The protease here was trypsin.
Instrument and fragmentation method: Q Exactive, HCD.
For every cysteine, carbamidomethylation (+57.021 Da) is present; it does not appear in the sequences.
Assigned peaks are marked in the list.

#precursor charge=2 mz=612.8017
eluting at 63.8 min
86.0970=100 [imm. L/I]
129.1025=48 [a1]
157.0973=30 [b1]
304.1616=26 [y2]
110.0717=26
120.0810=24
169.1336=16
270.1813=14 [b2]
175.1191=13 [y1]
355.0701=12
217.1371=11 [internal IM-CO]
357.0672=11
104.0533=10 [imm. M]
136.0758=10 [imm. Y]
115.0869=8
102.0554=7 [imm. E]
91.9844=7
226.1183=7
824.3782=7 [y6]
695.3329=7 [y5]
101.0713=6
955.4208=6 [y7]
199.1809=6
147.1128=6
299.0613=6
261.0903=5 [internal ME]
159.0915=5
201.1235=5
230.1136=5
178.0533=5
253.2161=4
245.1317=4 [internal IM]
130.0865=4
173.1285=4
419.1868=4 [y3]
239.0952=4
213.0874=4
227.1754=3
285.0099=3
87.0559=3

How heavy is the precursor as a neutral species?
The m/z less the proton mass (1.00728), all multiplied by 2, is 1223.589 Da.

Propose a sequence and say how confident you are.
(carb)-IIMEYLDER
P(correct): 0.90

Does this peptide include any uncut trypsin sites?
None present.